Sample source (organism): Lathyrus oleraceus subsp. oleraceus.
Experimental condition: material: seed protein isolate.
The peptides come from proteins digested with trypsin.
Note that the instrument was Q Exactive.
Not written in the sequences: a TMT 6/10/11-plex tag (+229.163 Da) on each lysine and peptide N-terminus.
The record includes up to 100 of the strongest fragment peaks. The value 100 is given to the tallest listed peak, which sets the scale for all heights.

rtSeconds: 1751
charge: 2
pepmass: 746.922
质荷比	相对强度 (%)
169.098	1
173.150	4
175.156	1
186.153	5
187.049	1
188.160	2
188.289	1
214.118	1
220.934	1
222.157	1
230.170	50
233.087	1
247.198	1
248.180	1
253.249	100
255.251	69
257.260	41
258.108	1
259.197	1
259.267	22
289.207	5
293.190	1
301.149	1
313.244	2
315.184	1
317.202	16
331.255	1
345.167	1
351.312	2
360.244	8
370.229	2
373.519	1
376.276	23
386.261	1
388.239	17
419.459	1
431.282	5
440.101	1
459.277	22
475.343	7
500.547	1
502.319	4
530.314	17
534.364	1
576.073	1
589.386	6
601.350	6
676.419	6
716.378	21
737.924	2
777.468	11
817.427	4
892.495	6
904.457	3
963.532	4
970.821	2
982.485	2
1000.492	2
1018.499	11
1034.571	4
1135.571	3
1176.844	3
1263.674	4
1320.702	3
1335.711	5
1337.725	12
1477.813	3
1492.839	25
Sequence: SAAAADTSNVK
Chance of being right: 0.99
Mods: only the fixed ones | Theoretical neutral mass: 1491.8299 Da | Share of listed intensity explained: 49% | Backbone bonds with an ion: 10 of 10 | Species: Pisum sativum | Observed mass: 1491.829 Da
Annotated peaks:
y1: 376.28
y2: 475.34
y3: 589.39
y4: 676.42
y5: 777.47
y6: 892.50
y7: 963.53
y8: 1034.57
b1: 317.20
b2: 388.24
b3: 459.28
b4: 530.31
b5: 601.35
b6: 716.38
b7: 817.43
b8: 904.46
b9: 1018.50
b2-H2O: 370.23
b9-H2O: 1000.49
a1: 289.21
a2: 360.24
a3: 431.28
a4: 502.32
parent-H2O^2+: 737.92
parent: 1492.84
internal AAA: 214.12
internal AAD: 258.11
internal SNV: 301.15
cleaved tag: 230.17